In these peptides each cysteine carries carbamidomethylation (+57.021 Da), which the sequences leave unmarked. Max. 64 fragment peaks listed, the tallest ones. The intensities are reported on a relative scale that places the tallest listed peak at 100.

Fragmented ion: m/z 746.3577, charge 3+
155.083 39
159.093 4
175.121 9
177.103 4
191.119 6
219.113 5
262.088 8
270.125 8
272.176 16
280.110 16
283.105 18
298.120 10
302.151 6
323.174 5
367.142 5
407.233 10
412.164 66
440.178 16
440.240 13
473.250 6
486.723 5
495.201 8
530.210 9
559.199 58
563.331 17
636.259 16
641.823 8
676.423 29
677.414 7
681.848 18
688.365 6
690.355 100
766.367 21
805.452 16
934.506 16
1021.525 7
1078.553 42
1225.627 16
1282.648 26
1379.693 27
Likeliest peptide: (pyro)-QWNM(ox)WIPGFGSEEIRPYK 0.99
Modifications: cyclisation to pyroglutamate on the N-terminus and oxidation on M4
Chemical formula: C105H145N25O28S
Monoisotopic mass: 2236.0412 Da
Precursor error: +4.5 ppm
Explained intensity: 77%
Backbone bonds with an ion: 13 of 17
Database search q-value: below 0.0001
Measured neutral mass: 2236.051 Da
Fragment annotation: 407.233 (y3), 563.331 (y4), 676.423 (y5), 805.452 (y6), 934.506 (y7), 1021.525 (y8), 1078.553 (y9), 1225.627 (y10), 1282.648 (y11), 641.823 (y11²⁺), 1379.693 (y12), 690.355 (y12²⁺), 298.120 (b2), 412.164 (b3), 559.199 (b4), 681.848 (y12-NH3²⁺), 280.110 (b2-H2O), 495.201 (b4-CH4SO), 270.125 (a2), 155.083 (int. PG), 262.088 (int. NM(ox)), 302.151 (int. PGF), 159.093 (imm. W)

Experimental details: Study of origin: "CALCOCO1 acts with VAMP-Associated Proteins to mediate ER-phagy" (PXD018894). This one is from Homo sapiens. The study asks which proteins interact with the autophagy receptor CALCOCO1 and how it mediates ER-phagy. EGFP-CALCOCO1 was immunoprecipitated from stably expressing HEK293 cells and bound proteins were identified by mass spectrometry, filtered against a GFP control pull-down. The digestion used trypsin. Fragmentation: HCD; instrument: Q Exactive.